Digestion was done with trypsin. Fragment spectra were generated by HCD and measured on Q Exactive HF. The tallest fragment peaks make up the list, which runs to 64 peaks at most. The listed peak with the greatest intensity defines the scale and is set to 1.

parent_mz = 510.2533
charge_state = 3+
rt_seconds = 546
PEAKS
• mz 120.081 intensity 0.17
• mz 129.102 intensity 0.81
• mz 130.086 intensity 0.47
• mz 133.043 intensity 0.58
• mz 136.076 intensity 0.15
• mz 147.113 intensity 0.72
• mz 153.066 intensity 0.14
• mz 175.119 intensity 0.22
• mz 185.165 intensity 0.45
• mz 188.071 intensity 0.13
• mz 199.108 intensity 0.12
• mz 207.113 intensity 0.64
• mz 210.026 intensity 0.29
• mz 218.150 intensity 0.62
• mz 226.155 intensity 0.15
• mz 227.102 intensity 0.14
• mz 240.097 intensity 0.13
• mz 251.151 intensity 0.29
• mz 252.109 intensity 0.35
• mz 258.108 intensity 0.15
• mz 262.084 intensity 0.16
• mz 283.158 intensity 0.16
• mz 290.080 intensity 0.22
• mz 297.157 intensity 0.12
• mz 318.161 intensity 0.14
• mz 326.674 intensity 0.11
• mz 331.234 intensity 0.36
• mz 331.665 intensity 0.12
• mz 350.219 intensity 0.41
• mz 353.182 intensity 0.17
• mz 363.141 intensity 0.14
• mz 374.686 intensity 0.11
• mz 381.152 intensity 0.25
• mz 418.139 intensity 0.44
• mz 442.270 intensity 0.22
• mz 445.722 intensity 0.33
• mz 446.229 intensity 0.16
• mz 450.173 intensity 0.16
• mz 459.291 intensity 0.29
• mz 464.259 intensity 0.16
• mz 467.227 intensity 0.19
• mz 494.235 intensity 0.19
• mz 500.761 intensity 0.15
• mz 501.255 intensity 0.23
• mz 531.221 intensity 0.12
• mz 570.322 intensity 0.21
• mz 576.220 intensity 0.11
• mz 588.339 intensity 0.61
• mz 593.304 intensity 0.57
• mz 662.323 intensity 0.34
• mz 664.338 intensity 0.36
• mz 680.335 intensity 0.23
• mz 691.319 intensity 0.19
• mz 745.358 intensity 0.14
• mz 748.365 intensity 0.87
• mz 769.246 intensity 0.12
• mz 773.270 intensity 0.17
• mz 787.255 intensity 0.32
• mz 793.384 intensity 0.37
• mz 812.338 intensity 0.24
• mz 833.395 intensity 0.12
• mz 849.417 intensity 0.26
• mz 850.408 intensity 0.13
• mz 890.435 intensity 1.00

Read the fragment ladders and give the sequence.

Precursor record: m/z 510.2533 | charge 3+ | neutral mass 1527.738 Da.

y-ion series, C-terminus onward, starting at 19.018 (water plus a proton):
y1 147.113: +128.095 = K
y2 218.150: +71.037 = A
y3 331.234: +113.084 = L/I
y4 459.291: +128.057 = Q
y5 588.339: +129.048 = E
y6 748.365: +160.026 = C(+57.02)
y7 849.417: +101.052 = T
Remaining mass between the last y ion and MH+: 679.33 = an open gap

b series from the N-terminal end, starting value H+ (1.007):
b? 350.219: +349.212 = an open gap
b? 464.259: +114.040 = N
b? 593.304: +129.045 = E
b? 680.335: +87.031 = S

From these steps alone: {349.212}NESTC[+57.0215]EQLAK. Mass does not tell L from I, so L stands for either.

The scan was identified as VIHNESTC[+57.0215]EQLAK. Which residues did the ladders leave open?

Gap 349.212 -> VIH (349.211)
Whole peptide: calculated 1527.735 Da, measured 1527.738.

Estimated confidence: confident
Fragment ions: [(129.102, "y(1)-H2O"), (130.086, "y(1)-NH3"), (133.043, "immonium C(cam)"), (147.113, "y(1)"), (185.165, "a(2)"), (218.150, "y(2)"), (297.157, "b(5)++"), (331.234, "y(3)"), (331.665, "b(6)-H2O++"), (350.219, "b(3)"), (363.141, "internal-HNE-H2O"), (374.686, "y(6)++"), (381.152, "internal-HNE"), (418.139, "internal-C[+57.0215]EQ"), (442.270, "y(4)-NH3"), (459.291, "y(4)"), (464.259, "b(4)"), (494.235, "internal-IHNE"), (531.221, "internal-C[+57.0215]EQL"), (570.322, "y(5)-H2O"), (588.339, "y(5)"), (593.304, "b(5)"), (662.323, "b(6)-H2O"), (680.335, "b(6)"), (748.365, "y(6)"), (849.417, "y(7)")]